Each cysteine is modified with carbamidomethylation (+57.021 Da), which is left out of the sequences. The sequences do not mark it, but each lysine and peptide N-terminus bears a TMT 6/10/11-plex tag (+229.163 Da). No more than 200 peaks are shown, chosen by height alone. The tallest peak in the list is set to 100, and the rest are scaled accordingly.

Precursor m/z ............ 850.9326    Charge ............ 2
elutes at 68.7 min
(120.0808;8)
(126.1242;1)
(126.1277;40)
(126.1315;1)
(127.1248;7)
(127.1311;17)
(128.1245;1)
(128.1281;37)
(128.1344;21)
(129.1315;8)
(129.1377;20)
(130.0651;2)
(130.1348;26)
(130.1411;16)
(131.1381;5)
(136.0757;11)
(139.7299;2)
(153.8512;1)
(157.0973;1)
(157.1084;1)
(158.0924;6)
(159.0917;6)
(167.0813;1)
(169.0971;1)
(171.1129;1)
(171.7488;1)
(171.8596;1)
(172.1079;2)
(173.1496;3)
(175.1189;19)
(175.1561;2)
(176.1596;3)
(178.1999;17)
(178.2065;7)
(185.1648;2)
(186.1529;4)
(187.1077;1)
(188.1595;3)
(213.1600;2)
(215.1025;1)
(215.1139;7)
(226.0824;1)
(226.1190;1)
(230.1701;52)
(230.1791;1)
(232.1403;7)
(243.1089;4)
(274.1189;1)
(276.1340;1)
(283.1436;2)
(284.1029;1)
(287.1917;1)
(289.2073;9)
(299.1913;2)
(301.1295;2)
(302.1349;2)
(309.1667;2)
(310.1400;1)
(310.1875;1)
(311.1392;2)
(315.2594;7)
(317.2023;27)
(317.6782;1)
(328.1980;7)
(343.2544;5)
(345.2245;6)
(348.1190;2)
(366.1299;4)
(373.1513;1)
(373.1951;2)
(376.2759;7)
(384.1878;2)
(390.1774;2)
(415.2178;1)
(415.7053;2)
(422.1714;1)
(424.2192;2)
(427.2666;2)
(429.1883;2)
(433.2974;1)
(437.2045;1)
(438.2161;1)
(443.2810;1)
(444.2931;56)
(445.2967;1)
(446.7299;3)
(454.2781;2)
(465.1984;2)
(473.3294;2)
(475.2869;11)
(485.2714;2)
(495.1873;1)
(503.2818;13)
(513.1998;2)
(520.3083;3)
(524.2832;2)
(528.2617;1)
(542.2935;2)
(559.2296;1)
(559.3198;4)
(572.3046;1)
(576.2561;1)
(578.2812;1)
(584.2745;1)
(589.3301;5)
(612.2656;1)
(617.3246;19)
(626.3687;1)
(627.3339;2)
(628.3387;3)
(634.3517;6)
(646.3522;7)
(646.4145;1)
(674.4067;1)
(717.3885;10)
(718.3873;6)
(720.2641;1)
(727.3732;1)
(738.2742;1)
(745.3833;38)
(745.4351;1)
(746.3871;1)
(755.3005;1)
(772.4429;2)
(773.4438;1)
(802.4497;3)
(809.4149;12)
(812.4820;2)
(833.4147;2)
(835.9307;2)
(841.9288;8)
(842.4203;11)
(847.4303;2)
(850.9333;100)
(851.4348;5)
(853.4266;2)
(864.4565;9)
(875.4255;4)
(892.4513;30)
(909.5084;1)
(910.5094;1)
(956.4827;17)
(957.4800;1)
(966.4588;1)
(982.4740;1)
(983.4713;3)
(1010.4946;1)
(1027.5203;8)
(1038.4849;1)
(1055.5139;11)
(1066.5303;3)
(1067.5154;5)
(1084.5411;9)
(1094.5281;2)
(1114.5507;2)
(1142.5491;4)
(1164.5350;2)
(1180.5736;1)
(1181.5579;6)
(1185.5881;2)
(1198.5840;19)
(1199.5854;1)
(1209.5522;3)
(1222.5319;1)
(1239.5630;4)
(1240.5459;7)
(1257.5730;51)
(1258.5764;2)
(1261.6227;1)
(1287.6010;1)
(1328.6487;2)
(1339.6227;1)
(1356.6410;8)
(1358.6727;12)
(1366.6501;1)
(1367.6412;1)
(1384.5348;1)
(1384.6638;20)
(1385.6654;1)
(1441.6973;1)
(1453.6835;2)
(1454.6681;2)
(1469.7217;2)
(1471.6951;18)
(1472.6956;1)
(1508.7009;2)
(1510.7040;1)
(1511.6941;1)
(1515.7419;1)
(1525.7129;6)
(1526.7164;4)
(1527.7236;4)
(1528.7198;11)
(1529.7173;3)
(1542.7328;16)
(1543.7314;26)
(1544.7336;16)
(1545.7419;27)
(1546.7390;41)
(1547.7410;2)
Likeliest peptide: SWNQFYSDVLGR (confidence 0.99)
Molecular formula: C75[13C]4H114N19[15N]O22
Precursor error: -0.9 ppm
Bond coverage: 11 of 11
Source protein: UDP-glucuronosyltransferase (Ugt2b1, Q8R084)
Organism: Mus musculus
Neutral mass: 1699.851 Da
Fragment matches:
850.9333 parent++
444.2931 y4
230.1701 whole tag
1257.5730 b8
126.1277 reporter
745.3833 b4
128.1281 reporter
892.4513 b5
317.2023 b1
130.1348 reporter
128.1344 reporter
1384.6638 y11
129.1377 reporter
1198.5840 y10
617.3246 b3
175.1189 y1
956.4827 y8
127.1311 reporter
130.1411 reporter
503.2818 b2
809.4149 y7
1055.5139 b6
842.4203 parent-NH3++
475.2869 a2
136.0757 Y immonium
717.3885 a4
1084.5411 y9
864.4565 a5
289.2073 a1
129.1315 reporter
120.0808 F immonium
841.9288 parent-H2O++
1027.5203 a6
1356.6410 b9
127.1248 reporter
1240.5459 b8-NH3
646.3522 y6
215.1139 y2-NH3
232.1403 y2
328.1980 y3-NH3
718.3873 a4 isotope
158.0924 y1-NH3
1181.5579 y10-NH3
345.2245 y3
159.0917 W immonium
851.4348 parent++ isotope
1067.5154 y9-NH3
131.1381 reporter
589.3301 a3
243.1089 NQ internal
875.4255 b5-NH3
1142.5491 b7
1239.5630 b8-H2O
559.3198 y5
366.1299 YSD internal
1066.5303 y9-H2O
628.3387 y6-H2O
348.1190 YSD-H2O internal
542.2935 y5-NH3
390.1774 NQF internal
1469.7217 b10
185.1648 VL-CO internal
283.1436 FY-CO internal
301.1295 WN internal
311.1392 FY internal
1328.6487 a9
302.1349 SDV internal
429.1883 WNQ internal
427.2666 y4-NH3
513.1998 FYSD internal
213.1600 VL internal
465.1984 YSDV internal
1114.5507 a7
485.2714 b2-H2O
1258.5764 b8 isotope
1367.6412 y11-NH3
576.2561 WNQF internal
1385.6654 y11 isotope
1339.6227 b9-NH3
157.1084 y1-H2O
126.1315 reporter
276.1340 QF internal
128.1245 reporter
445.2967 y4 isotope
1366.6501 y11-H2O
187.1077 DV-CO internal
1199.5854 y10 isotope
727.3732 b4-H2O
126.1242 reporter
746.3871 b4 isotope
1038.4849 b6-NH3
415.2178 SDVL internal
215.1025 DV internal
957.4800 y8 isotope
171.1129 LG internal
1180.5736 y10-H2O

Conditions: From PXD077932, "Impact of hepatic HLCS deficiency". The sample is from Mus musculus. Sample details: run type: fraction series; material: liver; genotype: Hlcs floxed; time: 24 h fasted; tmt mix: eGFP-injected control and iCre-injected Hlcs liver knockout; fraction: 9. Cleavage enzyme: trypsin. Instrument used: Orbitrap Fusion Lumos. Fragmentation used: HCD.